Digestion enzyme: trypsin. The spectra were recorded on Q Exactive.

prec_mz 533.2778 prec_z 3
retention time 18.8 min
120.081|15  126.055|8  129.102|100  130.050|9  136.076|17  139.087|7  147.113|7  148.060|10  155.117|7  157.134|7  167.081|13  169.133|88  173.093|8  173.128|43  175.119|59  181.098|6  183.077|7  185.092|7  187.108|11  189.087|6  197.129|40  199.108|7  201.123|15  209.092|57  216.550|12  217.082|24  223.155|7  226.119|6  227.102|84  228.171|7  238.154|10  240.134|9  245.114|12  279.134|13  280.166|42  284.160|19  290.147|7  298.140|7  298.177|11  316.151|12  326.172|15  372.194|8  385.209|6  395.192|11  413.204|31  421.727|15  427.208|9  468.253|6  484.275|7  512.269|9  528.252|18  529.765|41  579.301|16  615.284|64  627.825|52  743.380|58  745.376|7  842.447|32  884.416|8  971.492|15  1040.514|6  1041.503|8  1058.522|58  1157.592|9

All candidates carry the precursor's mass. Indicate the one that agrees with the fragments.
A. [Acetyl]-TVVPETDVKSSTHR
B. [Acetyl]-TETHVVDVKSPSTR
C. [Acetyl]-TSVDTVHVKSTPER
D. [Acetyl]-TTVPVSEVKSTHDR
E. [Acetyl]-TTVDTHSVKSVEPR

Answer: D ([Acetyl]-TTVPVSEVKSTHDR). Match counts for b and y ions: 1 for A, 1 for B, 1 for C, 16 for D and 3 for E.

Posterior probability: 99%
Annotated peaks:
ion	m/z
int VP-CO	169.133
int TV-CO	173.128
y1	175.119
int VS	187.108
int ST	189.087
int VP	197.129
int TV	201.123
int SE	217.082
b2-H2O	227.102
int VK	228.171
b2	245.114
int TVP-H2O	280.166
int PVS	284.160
y2	290.147
int VSE-H2O	298.140
int TVP	298.177
int VSE	316.151
b3-H2O	326.172
y6²⁺	372.194
int PVSE	413.204
y7²⁺	421.727
y3	427.208
int PVSEV	512.269
y4	528.252
y9²⁺	529.765
y10²⁺	579.301
y5	615.284
y11²⁺	627.825
y6	743.380
y7	842.447
y8	971.492
y9-H2O	1040.514
y9-NH3	1041.503
y9	1058.522
y10	1157.592